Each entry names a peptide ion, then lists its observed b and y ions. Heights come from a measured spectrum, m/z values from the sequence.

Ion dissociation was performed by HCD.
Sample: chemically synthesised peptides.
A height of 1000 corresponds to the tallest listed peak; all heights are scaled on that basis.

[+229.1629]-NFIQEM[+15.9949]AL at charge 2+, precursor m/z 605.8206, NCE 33
132.1019 (100) (y1)
203.1390 (190) (y2)
344.2131 (80) (b1)
350.1744 (60) (y3)
479.2170 (10) (y4)
491.2816 (450) (b2)
604.3656 (1000) (b3)
732.4242 (580) (b4)
861.4668 (490) (b5)
1008.5022 (80) (b6)
1079.5393 (30) (b7)

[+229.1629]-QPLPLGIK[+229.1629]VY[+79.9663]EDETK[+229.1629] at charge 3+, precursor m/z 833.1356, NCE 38
358.2288 (1000) (b1)
376.2757 (320) (y1)
455.2816 (90) (b2)
477.3234 (140) (y2)
568.3656 (300) (b3)
606.3660 (210) (y3)
653.4366 (210) (b8^2)
702.9708 (80) (b9^2)
721.3929 (100) (y4)
775.3994 (100) (y8^2)
778.5024 (50) (b5)
831.9414 (40) (y9^2)
835.5239 (50) (b6)
850.4355 (30) (y5)
860.4521 (90) (y10^2)
889.0069 (40) (b11^2)
946.5204 (80) (b12^2)
948.6080 (90) (b7)
965.5206 (260) (y12^2)
1061.5656 (40) (b14^2)
1070.5890 (310) (y14^2)
1093.4652 (70) (y6)
1192.5336 (70) (y7)

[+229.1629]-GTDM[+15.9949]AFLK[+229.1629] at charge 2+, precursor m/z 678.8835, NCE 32
287.1917 (110) (b1)
376.2757 (460) (y1)
388.2393 (100) (b2)
489.3598 (230) (y2)
503.2663 (1000) (b3)
636.4282 (200) (y3)
650.3017 (60) (b4)
707.4653 (200) (y4)
721.3388 (70) (b5)
854.5007 (200) (y5)
868.4072 (100) (b6)
969.5276 (30) (y6)
981.4913 (120) (b7)
1070.5753 (30) (y7)

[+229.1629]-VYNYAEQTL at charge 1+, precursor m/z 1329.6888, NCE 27
329.2386 (350) (b1)
361.2082 (40) (y3)
492.3019 (330) (b2)
606.3448 (470) (b3)
769.4082 (720) (b4)
840.4453 (800) (b5)
969.4879 (1000) (b6)
1001.4575 (60) (y8)
1097.5465 (900) (b7)
1198.5941 (650) (b8)

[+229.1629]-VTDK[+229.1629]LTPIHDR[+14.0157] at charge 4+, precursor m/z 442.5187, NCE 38
189.1346 (250) (y1)
221.1139 (100) (y3^2)
304.1616 (100) (y2)
326.1823 (50) (y5^2)
329.2386 (60) (b1)
430.2863 (50) (b2)
441.2205 (380) (y3)
451.7892 (1000) (b4^2)
508.3312 (390) (b5^2)
545.3132 (210) (b3)
554.3045 (110) (y4)
558.8551 (220) (b6^2)
651.3573 (250) (y5)
752.4050 (20) (y6)

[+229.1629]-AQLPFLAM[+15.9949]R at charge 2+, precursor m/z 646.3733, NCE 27
175.1190 (590) (y1)
301.2073 (680) (b1)
393.1915 (90) (y3)
429.2659 (650) (b2)
542.3500 (1000) (b3)
750.3967 (640) (y6)
786.4711 (270) (b5)
899.5552 (290) (b6)
991.5394 (240) (y8)
1117.6277 (180) (b8)

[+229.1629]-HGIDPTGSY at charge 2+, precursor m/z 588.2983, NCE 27
182.0812 (160) (y1)
269.1132 (140) (y2)
326.1347 (40) (y3)
326.6844 (150) (b4^2)
367.2291 (40) (b1)
375.2108 (70) (b5^2)
424.2506 (30) (b2)
425.7346 (120) (b6^2)
427.1823 (20) (y4)
454.2454 (240) (b7^2)
497.7614 (210) (b8^2)
524.2351 (220) (y5)
537.3347 (180) (b3)
639.2620 (40) (y6)
652.3616 (1000) (b4)
749.4144 (40) (b5)
850.4620 (180) (b6)
907.4835 (170) (b7)
994.5155 (70) (b8)

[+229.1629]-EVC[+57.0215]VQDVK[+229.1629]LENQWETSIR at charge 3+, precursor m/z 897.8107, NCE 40
175.1190 (610) (y1)
288.2030 (110) (y2)
303.1663 (20) (y5^2)
359.2128 (1000) (b1)
375.2350 (110) (y3)
458.2812 (440) (b2)
476.2827 (390) (y4)
605.3253 (120) (y5)
618.3119 (630) (b3)
708.8997 (210) (b8^2)
717.3802 (280) (b4)
765.4417 (110) (b9^2)
791.4046 (150) (y6)
816.9490 (70) (y11^2)
829.9630 (90) (b10^2)
845.4388 (170) (b5)
866.4832 (200) (y12^2)
886.9845 (90) (b11^2)
919.4632 (110) (y7)
951.0138 (110) (b12^2)
960.4658 (640) (b6)
1033.5061 (290) (y8)
1044.0535 (40) (b13^2)
1059.5342 (160) (b7)
1117.5754 (40) (y16^2)
1162.5487 (210) (y9)
1275.6328 (200) (y10)
1632.8907 (30) (y11)

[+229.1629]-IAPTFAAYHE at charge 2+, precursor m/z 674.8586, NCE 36
285.1194 (1000) (y2)
343.2543 (210) (b1)
414.2914 (350) (b2)
448.1827 (120) (y3)
519.2198 (40) (y4)
590.2569 (20) (y5)
601.3320 (20) (b9^2)
612.3918 (110) (b4)
759.4603 (150) (b5)
830.4974 (190) (b6)
901.5345 (340) (b7)
935.4258 (10) (y8)
1006.4629 (10) (y9)
1064.5978 (150) (b8)

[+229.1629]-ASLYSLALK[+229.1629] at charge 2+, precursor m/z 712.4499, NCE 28
301.2073 (660) (b1)
376.2757 (1000) (y1)
388.2393 (470) (b2)
489.3598 (580) (y2)
501.3234 (700) (b3)
560.3969 (580) (y3)
664.3867 (550) (b4)
673.4810 (270) (y4)
751.4188 (330) (b5)
760.5130 (580) (y5)
864.5028 (280) (b6)
923.5764 (360) (y6)
935.5400 (360) (b7)
1036.6604 (70) (y7)
1048.6240 (230) (b8)
1123.6924 (220) (y8)

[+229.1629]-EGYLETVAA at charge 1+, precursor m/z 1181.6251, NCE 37
359.2128 (370) (b1)
416.2343 (530) (b2)
579.2976 (1000) (b3)
692.3817 (520) (b4)
821.4243 (780) (b5)
922.4719 (390) (b6)
1021.5403 (70) (b7)
1092.5775 (30) (b8)